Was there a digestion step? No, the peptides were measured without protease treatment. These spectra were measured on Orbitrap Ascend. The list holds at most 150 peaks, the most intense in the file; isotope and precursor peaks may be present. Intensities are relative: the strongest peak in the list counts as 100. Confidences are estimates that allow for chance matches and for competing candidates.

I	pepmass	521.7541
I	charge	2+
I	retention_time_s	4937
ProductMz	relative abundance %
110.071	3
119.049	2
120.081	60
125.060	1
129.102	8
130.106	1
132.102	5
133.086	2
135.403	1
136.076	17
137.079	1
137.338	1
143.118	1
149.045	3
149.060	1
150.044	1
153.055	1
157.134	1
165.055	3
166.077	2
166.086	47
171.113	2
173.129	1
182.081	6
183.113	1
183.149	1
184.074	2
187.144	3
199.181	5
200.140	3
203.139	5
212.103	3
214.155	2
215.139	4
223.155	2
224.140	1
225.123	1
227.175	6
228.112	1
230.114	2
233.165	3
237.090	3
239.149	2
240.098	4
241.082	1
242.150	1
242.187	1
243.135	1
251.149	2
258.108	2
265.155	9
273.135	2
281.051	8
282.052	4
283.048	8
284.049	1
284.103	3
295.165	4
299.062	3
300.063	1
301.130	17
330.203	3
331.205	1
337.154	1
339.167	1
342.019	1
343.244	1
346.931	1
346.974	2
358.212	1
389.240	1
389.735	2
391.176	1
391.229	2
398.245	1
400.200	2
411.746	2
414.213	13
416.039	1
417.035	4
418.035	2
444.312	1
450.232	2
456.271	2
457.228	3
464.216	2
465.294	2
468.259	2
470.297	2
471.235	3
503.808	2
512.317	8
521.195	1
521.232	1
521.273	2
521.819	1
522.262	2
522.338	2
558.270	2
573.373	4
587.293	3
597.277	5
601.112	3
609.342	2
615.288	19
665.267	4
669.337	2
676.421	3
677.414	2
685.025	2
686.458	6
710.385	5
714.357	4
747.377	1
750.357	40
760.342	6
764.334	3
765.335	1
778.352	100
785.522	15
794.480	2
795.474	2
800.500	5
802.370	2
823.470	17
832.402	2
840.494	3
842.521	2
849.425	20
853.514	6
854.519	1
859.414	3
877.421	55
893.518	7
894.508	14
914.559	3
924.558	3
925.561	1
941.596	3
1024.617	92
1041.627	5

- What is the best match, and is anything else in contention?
  1. YHIGSGYVF, 99%

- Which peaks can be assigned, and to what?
  - y1, 166.086
- y2, 265.155
- b2, 301.130
- b3, 414.213
- b4, 471.235
- b5, 558.270
- b6, 615.288
- b7, 778.352
- b8, 877.421
- b6-H2O, 597.277
- b7-H2O, 760.342
- b8-H2O, 859.414
- a2, 273.135
- a6, 587.293
- a7, 750.357
- a8, 849.425
- internal-IG-CO, 143.118
- internal-IG, 171.113
- internal-HI-CO, 223.155
- internal-HI, 251.149
- immonium H, 110.071
- immonium F, 120.081
- immonium Y, 136.076
- immonium Y isotope, 137.079

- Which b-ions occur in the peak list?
  b2, b3, b4, b5, b6, b7 and b8.

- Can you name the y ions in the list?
  y1 and y2.

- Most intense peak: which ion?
  That peak, m/z 778.352, is b7: the first 7 residues (YHIGSGY), charge 1+.